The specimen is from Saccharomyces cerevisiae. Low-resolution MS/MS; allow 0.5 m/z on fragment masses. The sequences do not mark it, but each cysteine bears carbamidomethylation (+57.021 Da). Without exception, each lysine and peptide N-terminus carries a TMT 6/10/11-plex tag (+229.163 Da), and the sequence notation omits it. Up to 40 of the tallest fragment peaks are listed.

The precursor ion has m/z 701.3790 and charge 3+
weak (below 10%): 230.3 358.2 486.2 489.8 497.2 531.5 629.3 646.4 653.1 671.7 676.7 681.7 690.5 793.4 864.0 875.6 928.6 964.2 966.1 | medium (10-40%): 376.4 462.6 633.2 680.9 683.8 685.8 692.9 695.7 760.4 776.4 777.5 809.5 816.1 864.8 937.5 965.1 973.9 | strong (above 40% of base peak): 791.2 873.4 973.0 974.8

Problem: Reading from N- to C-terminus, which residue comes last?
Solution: Lysine (K)

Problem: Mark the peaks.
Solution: y1 (376.4), y4 (793.4), y9++ (671.7), y12++ (873.4), b1 (358.2), b2 (486.2), b4 (760.4), y4-NH3 (776.4), y5-NH3 (875.6), y3-NH3 or b3-NH3 (629.3), b12++ or y12-H2O++ (864.0), prec-H2O+++ (695.7)

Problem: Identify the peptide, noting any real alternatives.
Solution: QQCNYSSLVFNRK, confident, 99%

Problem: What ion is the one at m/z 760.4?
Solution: The peak at m/z 760.4 belongs to b4, i.e. the first 4 residues (QQCN), charge 1+.

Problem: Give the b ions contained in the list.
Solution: b1, b2 and b4.

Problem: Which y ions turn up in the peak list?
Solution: y1, y4, y9 and y12.